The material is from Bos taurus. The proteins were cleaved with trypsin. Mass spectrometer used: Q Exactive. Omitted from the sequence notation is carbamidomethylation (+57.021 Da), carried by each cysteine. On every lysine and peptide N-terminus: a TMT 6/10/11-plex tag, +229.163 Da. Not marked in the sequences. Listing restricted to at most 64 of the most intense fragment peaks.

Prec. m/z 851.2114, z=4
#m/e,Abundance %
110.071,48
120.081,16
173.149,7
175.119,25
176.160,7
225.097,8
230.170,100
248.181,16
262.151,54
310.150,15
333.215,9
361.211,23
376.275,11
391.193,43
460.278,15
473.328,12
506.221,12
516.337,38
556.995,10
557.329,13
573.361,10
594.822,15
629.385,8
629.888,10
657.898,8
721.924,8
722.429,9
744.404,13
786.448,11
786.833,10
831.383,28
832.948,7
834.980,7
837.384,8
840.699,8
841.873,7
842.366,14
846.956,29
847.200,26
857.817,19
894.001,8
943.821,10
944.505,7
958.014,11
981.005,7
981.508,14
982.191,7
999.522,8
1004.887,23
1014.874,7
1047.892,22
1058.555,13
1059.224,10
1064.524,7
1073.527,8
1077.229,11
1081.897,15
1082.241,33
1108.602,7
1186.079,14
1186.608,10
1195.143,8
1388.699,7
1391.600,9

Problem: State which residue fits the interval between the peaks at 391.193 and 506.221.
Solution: The observed gap, 115.028, agrees with the residue mass of aspartate (D), 115.027.

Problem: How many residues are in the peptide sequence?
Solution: 24 residues in total.

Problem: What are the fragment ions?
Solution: 175.119 (y1 +R) | 262.151 (y2 +S) | 391.193 (y3 +E) | 506.221 (y4 +D) | 831.383 (y7 +PVE) | 594.822 (y8++ +K) | 1388.699 (y10 +AE) | 744.404 (y11++ +V) | 1186.079 (y19++) | 943.821 (y21+++ +TK) | 981.508 (y22+++ +I) | 361.211 (b1 +M) | 460.278 (b2 +V) | 573.361 (b3 +I) | 516.337 (b5++ +TK) | 629.385 (b7++ +PE) | 657.898 (b8++ +G) | 721.924 (b9++ +Q) | 786.448 (b10++ +E) | 894.001 (b12++ +QS) | 958.014 (b13++ +Q) | 857.817 (b17+++) | 1064.524 (y17-NH3++) | 333.215 (a1) | 846.956 (parent-NH3++++) | 230.170 (intact tag) | 629.888 (b7++ isotope) | 722.429 (b9++ isotope) | 847.200 (parent-NH3++++ isotope)

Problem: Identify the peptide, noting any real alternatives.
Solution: MVITKPEGQEQSQVAEKPVEDESR - 99%

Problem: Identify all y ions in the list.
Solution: y1, y2, y3, y4, y7, y8, y10, y11, y19, y21 and y22.

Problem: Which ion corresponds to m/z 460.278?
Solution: The peak at m/z 460.278 belongs to b2, i.e. the first 2 residues (MV), charge 1+.

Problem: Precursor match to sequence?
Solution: Against the calculated m/z of 851.2102, the error is +1.4 ppm.